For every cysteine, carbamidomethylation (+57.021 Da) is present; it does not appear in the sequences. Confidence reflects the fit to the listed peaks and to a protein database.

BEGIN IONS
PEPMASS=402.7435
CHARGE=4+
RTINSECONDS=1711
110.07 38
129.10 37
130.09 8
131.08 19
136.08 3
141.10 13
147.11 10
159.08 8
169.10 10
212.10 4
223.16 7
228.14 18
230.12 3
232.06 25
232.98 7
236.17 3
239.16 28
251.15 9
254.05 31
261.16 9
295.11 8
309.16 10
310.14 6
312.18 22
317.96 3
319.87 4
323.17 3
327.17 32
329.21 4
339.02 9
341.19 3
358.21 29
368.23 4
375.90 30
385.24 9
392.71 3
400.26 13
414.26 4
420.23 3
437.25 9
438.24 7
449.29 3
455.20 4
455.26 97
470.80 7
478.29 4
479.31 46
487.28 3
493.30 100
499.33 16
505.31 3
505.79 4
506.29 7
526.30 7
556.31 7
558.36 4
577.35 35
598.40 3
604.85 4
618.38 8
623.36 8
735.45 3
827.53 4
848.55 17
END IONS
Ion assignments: 147.11 y1, 261.16 y2, 131.08 y2^2+, 358.21 y3, 455.26 y4, 228.14 y4^2+, 526.30 y5, 623.36 y6, 312.18 y6^2+, 437.25 y8^2+, 505.79 y9^2+, 604.85 y11^2+, 159.08 b2, 400.26 b4, 499.33 b5, 598.40 b6, 735.45 b7, 368.23 b7^2+, 848.55 b8, 493.30 b9^2+, 329.21 b9^3+, 577.35 b11^2+, 385.24 b11^3+, 129.10 y1-H2O, 130.09 y1-NH3, 341.19 y3-NH3, 438.24 y4-NH3, 141.10 int(PA-CO), 169.10 int(PA), 212.10 int(PN), 223.16 int(HL-CO), 251.15 int(HL), 309.16 int(PPN), 449.29 int(IVVH), 487.28 int(VHLH), 110.07 H immonium
Sequence: SAKIVVHLHPAPPNK
Conf.: 99%
Calculated mass: 1606.9307 Da
Error: +8.8 ppm
Cleavages seen: 12 of 14
From protein: Vacuolar protein-sorting-associated protein 36 (VPS36, Q86VN1)
Organism: Homo sapiens
Order not shown by the fragments: S1-A2, K3-I4

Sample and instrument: Sample organism: Homo sapiens. Cleaved with trypsin. Fragmentation method: HCD.